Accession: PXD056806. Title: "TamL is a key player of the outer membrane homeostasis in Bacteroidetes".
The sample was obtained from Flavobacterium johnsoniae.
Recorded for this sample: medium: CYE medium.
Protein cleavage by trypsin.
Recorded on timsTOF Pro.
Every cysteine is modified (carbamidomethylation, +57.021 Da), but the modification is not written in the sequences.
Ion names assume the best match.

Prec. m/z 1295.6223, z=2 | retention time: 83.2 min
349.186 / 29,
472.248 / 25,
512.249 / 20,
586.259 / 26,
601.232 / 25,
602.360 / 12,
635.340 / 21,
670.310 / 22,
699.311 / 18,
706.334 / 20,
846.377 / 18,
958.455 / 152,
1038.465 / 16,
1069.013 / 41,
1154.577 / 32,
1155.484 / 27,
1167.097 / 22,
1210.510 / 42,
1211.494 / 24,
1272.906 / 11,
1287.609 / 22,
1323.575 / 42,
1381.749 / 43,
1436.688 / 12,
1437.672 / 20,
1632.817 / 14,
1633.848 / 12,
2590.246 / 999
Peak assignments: 349.186 -> y3; 512.249 -> y4; 699.311 -> b6-H2O; 958.455 -> b8; 1038.465 -> y8; 1154.577 -> b10; 1210.510 -> y10; 1323.575 -> y11; 1436.688 -> y12; 1632.817 -> y14; 2590.246 -> precursor
Assignment: IEDVEMQLPVLIGDYTDFYSSR (0.90)
Mods: none
Precursor error: -0.3 ppm
Share of listed intensity explained: 78%
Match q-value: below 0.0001
From protein: fumarylacetoacetase (SAMN05444388_104173, A0A1M6V0W7)
Location: 119-140
Observed mass: 2589.230 Da
Stretches of unproven order: I1-L8, P9-V10, G13-D14, Y15-F18, S20-R22